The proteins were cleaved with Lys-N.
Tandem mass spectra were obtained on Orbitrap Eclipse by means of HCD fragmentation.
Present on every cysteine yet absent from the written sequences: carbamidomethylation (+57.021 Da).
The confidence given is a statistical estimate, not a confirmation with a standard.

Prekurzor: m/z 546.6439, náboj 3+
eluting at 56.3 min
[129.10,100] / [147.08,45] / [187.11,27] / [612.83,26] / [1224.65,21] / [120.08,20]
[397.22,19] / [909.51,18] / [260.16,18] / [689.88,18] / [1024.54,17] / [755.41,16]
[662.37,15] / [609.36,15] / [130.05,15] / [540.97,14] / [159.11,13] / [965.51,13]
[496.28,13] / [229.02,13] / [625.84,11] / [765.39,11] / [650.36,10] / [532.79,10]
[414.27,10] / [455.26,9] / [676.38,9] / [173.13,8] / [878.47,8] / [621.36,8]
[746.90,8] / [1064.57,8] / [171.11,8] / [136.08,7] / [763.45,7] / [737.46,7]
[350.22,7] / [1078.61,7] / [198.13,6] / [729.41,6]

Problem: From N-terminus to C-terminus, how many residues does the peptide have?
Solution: 15 amino acid residues.

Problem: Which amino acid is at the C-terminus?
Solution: Glutamine (Q)

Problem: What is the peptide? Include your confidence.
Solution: KSVVSLDGDKLVHIQ
Est. probability: 99%

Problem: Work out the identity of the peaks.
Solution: 147.08 [y_1]; 260.16 [y_2]; 397.22 [y_3]; 496.28 [y_4]; 609.36 [y_5]; 737.46 [y_6]; 909.51 [y_8]; 455.26 [y_8^2]; 1024.54 [y_9]; 1224.65 [y_11]; 612.83 [y_11^2]; 662.37 [y_12^2]; 755.41 [y_14^2]; 414.27 [b_4]; 729.41 [b_7]; 621.36 [b_12^2]; 689.88 [b_13^2]; 130.05 [y_1-17]; 746.90 [y_14-17^2]; 198.13 [b_2-18]; 540.97 [p-17^3]; 159.11 [internal-SV-28]; 187.11 [internal-SV]

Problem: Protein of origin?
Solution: Fatty acid-binding protein, brain (FABP7, O15540), residues 82 to 96.